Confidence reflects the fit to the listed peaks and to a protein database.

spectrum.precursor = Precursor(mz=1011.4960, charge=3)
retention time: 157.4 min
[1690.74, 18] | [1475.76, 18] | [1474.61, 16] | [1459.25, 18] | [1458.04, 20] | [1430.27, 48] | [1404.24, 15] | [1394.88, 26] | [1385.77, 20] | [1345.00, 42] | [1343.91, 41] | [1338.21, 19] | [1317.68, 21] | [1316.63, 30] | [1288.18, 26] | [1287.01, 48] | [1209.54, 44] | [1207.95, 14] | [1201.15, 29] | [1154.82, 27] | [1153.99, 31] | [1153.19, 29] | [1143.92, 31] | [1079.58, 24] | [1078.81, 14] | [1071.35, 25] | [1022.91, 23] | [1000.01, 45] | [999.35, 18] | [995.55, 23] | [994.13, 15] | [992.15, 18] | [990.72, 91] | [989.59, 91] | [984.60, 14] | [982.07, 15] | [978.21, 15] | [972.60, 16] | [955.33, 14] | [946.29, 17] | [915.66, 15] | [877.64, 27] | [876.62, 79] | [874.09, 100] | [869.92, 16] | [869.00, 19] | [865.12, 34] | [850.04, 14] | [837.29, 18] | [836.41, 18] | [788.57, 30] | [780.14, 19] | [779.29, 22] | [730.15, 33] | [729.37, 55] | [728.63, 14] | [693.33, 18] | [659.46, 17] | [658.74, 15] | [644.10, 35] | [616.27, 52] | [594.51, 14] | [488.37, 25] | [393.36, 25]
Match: [TMT6plex]-YPW[Trp->Kynurenin]C[Carbamidomethyl]EM[Oxidation]AESATNGPTVLFLQELAR, probability 30% / anything else, probability 70%
Precursor neutral mass: 3031.466 Da
Ion assignments: 488.37 y4, 616.27 y5, 876.62 y7, 989.59 y8, 1287.01 y11, 644.10 y11++, 1343.91 y12, 1458.04 y13, 393.36 b1, 594.51 b7++, 1316.63 b8, 1474.61 b10, 788.57 b11++, 874.09 b13++, 1022.91 b16++, 1209.54 b19++, 972.60 y8-NH3, 850.04 y16-H2O++, 836.41 b12-H2O++, 865.12 b13-H2O++, 1143.92 b18-H2O++, 729.37 y6 or y13++, 877.64 y7 isotope, 1288.18 y11 isotope, 1317.68 b8 isotope, 1345.00 y12 isotope, 1475.76 b10 isotope

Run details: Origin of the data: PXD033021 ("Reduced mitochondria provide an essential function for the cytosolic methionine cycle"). The sample was prepared from Paratrimastix pyriformis. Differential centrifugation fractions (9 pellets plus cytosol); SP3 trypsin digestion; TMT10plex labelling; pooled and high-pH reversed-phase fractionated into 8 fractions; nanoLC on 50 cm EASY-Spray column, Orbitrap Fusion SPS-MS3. Sample details: material: cells; tmt channels: differential centrifugation subcellular fractions (LOPIT). Protein digestion was performed with trypsin. Instrument: Orbitrap Fusion; fragmentation: CID. MS2 resolution: low (0.5 m/z tolerance).